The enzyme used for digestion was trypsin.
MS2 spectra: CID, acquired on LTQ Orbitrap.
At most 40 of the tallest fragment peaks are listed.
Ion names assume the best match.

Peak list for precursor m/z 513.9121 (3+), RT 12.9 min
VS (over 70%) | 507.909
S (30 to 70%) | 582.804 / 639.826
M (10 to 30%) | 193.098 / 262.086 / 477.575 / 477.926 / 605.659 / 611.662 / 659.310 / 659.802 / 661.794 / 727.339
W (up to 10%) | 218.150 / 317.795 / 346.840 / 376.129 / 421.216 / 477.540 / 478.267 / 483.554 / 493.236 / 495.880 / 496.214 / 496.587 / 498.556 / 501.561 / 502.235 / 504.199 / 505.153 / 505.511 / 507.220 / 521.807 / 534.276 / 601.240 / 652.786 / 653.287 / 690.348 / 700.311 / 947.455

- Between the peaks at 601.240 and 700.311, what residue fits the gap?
  Observed 99.071, residue mass 99.068, matched to valine (V).

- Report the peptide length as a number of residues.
  13 residues.

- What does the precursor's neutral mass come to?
  Evaluating 3 × (m/z − 1.00728) gives 1538.714 Da.

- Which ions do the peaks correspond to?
  y2 218.150 | y6 727.339 | y9^2+ 534.276 | y10^2+ 582.804 | y11^2+ 639.826 | y12^2+ 690.348 | b2 262.086 | b3 376.129 | b5 601.240 | b6 700.311 | b11^2+ 661.794 | b11-H2O^2+ 652.786 | b11-NH3^2+ 653.287 | prec-H2O^3+ 507.909

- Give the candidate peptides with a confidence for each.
  C[Carbamidomethyl]TNPQVIEQHDAK (confident)

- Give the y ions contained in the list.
  y2, y6, y9, y10, y11 and y12.

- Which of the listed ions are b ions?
  b2, b3, b5, b6 and b11.

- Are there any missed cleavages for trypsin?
  Zero missed sites.

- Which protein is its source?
  Probable malate:quinone oxidoreductase 2 (mqo2, P65424), residues 275 to 287.